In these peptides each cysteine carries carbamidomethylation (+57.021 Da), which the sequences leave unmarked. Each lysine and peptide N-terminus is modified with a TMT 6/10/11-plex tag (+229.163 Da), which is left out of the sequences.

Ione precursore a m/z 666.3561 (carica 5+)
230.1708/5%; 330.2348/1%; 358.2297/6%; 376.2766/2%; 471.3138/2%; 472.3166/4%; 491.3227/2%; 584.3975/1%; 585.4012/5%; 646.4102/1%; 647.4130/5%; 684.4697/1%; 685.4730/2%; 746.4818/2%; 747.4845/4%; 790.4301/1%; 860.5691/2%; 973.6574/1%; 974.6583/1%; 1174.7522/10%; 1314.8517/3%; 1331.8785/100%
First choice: YSLQSANASSLSSGQLKSPSLSQSQASR 0.60
Labelled peaks:
| m/z | ion |
|---|---|
| 230.1708 | whole tag |
| 790.4301 | b5-H2O |

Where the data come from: The origin of the sample is Homo sapiens. Sample conditions: strain: iPSC line with NKX2-1 GFP and SFTPC tdTomato reporters; material: iPSC-derived alveolar epithelial type 2 cells; genotype: doxycycline-inducible KRAS G12D in AAVS1; extract: whole proteome; tmt mix: doxycycline vs vehicle. The protein sample was treated with trypsin for digestion. Data acquired on Q Exactive HF-X. Where isotope peaks gave a fragment's charge, it was converted to its singly charged m/z.